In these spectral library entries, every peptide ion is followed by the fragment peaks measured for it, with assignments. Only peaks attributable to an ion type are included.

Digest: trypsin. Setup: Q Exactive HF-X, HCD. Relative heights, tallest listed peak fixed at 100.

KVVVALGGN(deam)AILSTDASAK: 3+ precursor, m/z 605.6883
{129.104, 33} (y1-H2O)
{147.115, 22} (y1)
{305.186, 13} (y3)
{376.224, 14} (y4)
{491.252, 12} (y5)
{497.351, 16} (b5)
{592.300, 18} (y6)
{610.437, 19} (b6)
{679.335, 100} (y7)
{792.421, 98} (y8)
{839.510, 17} (b9)
{905.506, 24} (y9)
{910.549, 59} (b10)
{1023.634, 22} (b11)
Probability correct: 95%

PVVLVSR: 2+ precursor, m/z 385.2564
{158.095, 1} (y1-NH3)
{169.136, 82} (a2)
{171.151, 2} (internal VV-CO)
{175.121, 7} (y1)
{185.167, 2} (internal VL-CO)
{197.131, 46} (b2)
{199.147, 1} (internal VV)
{213.163, 4} (internal VL)
{245.128, 4} (y2-NH3)
{262.154, 4} (y2)
{296.201, 10} (b3)
{312.233, 2} (internal VVL)
{344.198, 3} (y3-NH3)
{361.224, 12} (y3)
{409.286, 2} (b4)
{457.284, 1} (y4-NH3)
{474.310, 33} (y4)
{555.368, 2} (y5-H2O)
{556.358, 1} (y5-NH3)
{573.379, 100} (y5)
{672.449, 30} (y6)
Probability correct: 98%

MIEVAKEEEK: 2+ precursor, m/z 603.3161
{104.055, 12} (immonium M)
{129.104, 8} (y1-H2O)
{130.088, 5} (y1-NH3)
{147.115, 9} (y1)
{200.142, 2} (internal AK)
{201.126, 6} (internal EV-CO)
{215.142, 2} (internal IE-CO)
{217.140, 100} (a2)
{229.121, 2} (internal EV)
{243.137, 4} (internal IE)
{245.135, 31} (b2)
{258.148, 6} (y2-H2O)
{276.159, 9} (y2)
{374.179, 20} (b3)
{387.193, 3} (y3-H2O)
{405.203, 2} (y3)
{416.729, 3} (y7^2)
{472.247, 10} (y8-H2O^2)
{481.251, 13} (y8^2)
{516.232, 3} (y4-H2O)
{534.247, 7} (y4)
{537.794, 13} (y9^2)
{594.310, 2} (prec-H2O^2)
{594.807, 4} (prec-NH3^2)
{662.344, 9} (y5)
{715.371, 2} (y6-H2O)
{733.381, 23} (y6)
{832.451, 20} (y7)
{930.471, 4} (b8)
{943.485, 9} (y8-H2O)
{961.495, 47} (y8)
{1074.580, 6} (y9)
Probability correct: 99%

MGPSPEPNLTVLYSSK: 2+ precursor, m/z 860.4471
{136.078, 32} (immonium Y)
{147.115, 17} (y1)
{157.099, 28} (internal PS-CO)
{167.084, 14} (internal PS-H2O)
{185.095, 31} (internal PS)
{199.111, 14} (internal PE-CO)
{227.106, 37} (internal PE)
{234.148, 16} (y2)
{242.117, 21} (internal GPS)
{249.163, 43} (internal LY-CO)
{277.158, 25} (internal LY)
{286.125, 20} (b3)
{321.182, 30} (y3)
{345.164, 16} (a4)
{355.148, 43} (b4-H2O)
{373.158, 29} (b4)
{484.246, 23} (y4)
{561.321, 28} (y10^2)
{597.333, 24} (y5)
{599.256, 20} (b6)
{674.370, 52} (y12^2)
{766.414, 34} (y14^2)
{794.924, 24} (y15^2)
{797.449, 15} (y7)
{1121.635, 100} (y10)
{1347.732, 97} (y12)
Probability correct: 99%

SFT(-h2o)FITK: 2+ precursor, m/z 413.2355
{120.083, 100} (immonium F)
{129.104, 10} (y1-H2O)
{130.088, 8} (y1-NH3)
{147.115, 10} (y1)
{207.116, 5} (a2)
{230.153, 3} (y2-H2O)
{235.111, 3} (b2)
{248.164, 10} (y2)
{361.250, 5} (y3)
{369.717, 6} (y6^2)
{378.188, 2} (internal FT(-h2o)F)
{437.225, 8} (a4)
{465.219, 4} (b4)
{491.273, 2} (internal FT(-h2o)FI)
{508.319, 4} (y4)
{578.304, 2} (b5)
{591.357, 2} (y5)
{738.430, 6} (y6)
Probability correct: 90%